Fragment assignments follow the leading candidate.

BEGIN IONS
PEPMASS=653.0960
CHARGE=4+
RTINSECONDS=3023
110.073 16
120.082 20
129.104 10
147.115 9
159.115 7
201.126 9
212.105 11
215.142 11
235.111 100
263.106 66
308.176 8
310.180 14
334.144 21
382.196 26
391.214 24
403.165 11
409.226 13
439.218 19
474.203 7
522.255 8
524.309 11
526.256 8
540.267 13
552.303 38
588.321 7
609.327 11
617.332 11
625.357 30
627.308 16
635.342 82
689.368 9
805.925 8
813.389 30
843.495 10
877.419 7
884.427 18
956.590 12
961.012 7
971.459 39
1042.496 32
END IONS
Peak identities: {"y1 +K": 147.115, "y6": 617.332, "y8 +II": 843.495, "y9 +I": 956.590, "y15^2+": 805.925, "y18^2+ +PNV": 961.012, "b5": 588.321, "b6 +T": 689.368, "y1-H2O": 129.104, "imm. H": 110.073, "imm. F": 120.082}
Rank 1: NKPTFTPNVDMGDHVIIINAGEVK, probability 0.90
PTMs: none
Molecular formula: C115H185N31O36S
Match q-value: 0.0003
Protein match: Large ribosomal subunit protein uL13 (rplM, A0A9Q3SY02)
Residues: 41-64
Species: Leuconostoc gasicomitatum

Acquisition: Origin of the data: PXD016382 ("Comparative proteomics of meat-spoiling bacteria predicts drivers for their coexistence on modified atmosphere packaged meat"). Conditions of this sample: material: bacterial cells; medium: meat simulation medium; time: exponential growth phase. The protease here was trypsin. MS2 spectra: HCD, acquired on Q Exactive HF-X.